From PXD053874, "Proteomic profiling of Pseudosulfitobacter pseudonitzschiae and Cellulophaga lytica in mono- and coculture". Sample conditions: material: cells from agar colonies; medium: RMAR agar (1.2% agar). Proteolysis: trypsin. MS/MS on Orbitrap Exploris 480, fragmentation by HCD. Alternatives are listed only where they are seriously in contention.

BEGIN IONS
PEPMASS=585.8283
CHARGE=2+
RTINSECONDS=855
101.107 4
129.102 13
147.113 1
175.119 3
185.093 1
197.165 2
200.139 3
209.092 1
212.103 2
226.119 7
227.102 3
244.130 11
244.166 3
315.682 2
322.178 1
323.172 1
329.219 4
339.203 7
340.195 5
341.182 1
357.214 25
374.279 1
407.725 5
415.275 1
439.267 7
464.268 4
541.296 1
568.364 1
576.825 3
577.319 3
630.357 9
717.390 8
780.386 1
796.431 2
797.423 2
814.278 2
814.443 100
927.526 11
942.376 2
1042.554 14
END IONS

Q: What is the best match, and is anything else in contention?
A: KDIPSPTGSIR (secure, 99%)

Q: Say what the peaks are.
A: 175.119 (y1+); 630.357 (y6+); 315.682 (y6++); 717.390 (y7+); 814.443 (y8+); 407.725 (y8++); 927.526 (y9+); 464.268 (y9++); 1042.554 (y10+); 244.130 (b2+); 357.214 (b3+); 541.296 (b5+); 797.423 (y8-NH3+); 226.119 (b2-H2O+); 227.102 (b2-NH3+); 339.203 (b3-H2O+); 101.107 (a1+); 329.219 (a3+); 576.825 (p-H2O++); 577.319 (p-NH3++); 185.093 (int. PS)

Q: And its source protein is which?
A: Gliding motility-associated protein GldM (Celly_0757, F0RCB2, Cellulophaga lytica), residues 410 to 420.